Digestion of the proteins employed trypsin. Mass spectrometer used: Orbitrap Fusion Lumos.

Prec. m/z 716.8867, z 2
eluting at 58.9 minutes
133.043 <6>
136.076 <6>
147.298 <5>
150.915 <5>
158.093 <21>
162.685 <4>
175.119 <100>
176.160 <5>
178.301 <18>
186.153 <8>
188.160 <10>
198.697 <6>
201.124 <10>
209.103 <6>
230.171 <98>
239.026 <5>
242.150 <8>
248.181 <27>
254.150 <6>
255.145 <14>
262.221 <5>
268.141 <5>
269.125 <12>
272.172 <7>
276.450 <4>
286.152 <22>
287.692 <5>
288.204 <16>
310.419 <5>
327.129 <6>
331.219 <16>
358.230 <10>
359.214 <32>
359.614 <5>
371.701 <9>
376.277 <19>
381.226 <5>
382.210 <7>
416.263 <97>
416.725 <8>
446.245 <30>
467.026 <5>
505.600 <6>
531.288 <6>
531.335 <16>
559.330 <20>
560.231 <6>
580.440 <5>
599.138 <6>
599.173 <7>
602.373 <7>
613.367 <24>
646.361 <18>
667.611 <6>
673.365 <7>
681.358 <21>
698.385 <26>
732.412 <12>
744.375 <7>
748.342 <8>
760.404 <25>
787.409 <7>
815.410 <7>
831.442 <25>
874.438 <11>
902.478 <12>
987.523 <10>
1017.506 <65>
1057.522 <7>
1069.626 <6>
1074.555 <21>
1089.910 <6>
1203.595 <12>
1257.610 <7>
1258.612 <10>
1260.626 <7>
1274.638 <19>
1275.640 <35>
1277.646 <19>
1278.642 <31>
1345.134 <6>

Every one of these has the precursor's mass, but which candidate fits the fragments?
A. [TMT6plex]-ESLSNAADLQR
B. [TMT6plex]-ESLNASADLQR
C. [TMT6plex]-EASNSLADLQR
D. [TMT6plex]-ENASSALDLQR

The answer is A. How many b and y ions does each candidate match? 16 for A, 14 for B, 8 for C and 7 for D.

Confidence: 99%
Fragment annotation:
m/z 158.09: y1-NH3
m/z 175.12: y1
m/z 201.12: internal SL
m/z 230.17: tag ion
m/z 242.15: internal LQ
m/z 286.15: y2-NH3
m/z 331.22: a1
m/z 359.21: b1
m/z 416.26: y3
m/z 446.25: b2
m/z 531.29: y4
m/z 531.34: a3
m/z 559.33: b3
m/z 646.36: b4
m/z 673.37: y6
m/z 732.41: a5
m/z 760.40: b5
m/z 787.41: y7
m/z 831.44: b6
m/z 874.44: y8
m/z 902.48: b7
m/z 987.52: y9
m/z 1017.51: b8
m/z 1057.52: y10-NH3
m/z 1074.56: y10